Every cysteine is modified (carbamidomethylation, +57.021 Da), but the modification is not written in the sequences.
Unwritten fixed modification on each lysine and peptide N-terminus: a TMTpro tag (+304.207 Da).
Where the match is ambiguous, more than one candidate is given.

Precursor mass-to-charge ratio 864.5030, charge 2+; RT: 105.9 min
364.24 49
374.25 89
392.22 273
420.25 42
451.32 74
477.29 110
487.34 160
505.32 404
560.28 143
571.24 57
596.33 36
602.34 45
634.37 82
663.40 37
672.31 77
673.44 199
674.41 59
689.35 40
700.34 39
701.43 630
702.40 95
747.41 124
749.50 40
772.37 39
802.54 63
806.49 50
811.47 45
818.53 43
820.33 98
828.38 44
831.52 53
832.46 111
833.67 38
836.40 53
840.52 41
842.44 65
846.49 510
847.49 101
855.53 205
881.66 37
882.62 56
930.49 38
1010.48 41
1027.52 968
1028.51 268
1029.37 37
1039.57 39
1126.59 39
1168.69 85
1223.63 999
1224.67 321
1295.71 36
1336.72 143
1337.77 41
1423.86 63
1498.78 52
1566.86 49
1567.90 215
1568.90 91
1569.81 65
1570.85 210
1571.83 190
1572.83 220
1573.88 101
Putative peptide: SLPVPGALEQVASR
P(correct): 99%
PTMs: only the fixed ones; Chemical formula: C70[13C]7H131N19[15N]2O23; Share of listed intensity explained: 62%; Backbone bonds with an ion: 9 of 13; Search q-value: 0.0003
Ion assignments: a(1) (364.24); b(1) (392.22); a(2) (477.29); b(2)-H2O (487.34); b(2) (505.32); y(5) (560.28); b(3) (602.34); y(6)-NH3 (672.31); a(4) (673.44); y(6) (689.35); b(4) (701.43); b(4)+i (702.40); y(7) (802.54); b(6) (855.53); y(9) (930.49); y(10)-NH3 (1010.48); y(10) (1027.52); y(10)+i (1028.51); b(8) (1039.57); y(11) (1126.59); b(9) (1168.69); y(12) (1223.63); y(12)+i (1224.67); y(13) (1336.72); y(13)+i (1337.77)

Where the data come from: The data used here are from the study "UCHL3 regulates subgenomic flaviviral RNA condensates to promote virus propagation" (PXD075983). The sample under study is from Homo sapiens. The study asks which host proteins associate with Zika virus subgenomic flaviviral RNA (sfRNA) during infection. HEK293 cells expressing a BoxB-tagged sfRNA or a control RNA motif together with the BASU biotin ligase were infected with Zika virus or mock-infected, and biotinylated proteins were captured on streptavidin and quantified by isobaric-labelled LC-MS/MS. Digest: trypsin. Which instrument and fragmentation? Q Exactive HF and CID. Fragment m/z values are accurate only to about 0.5.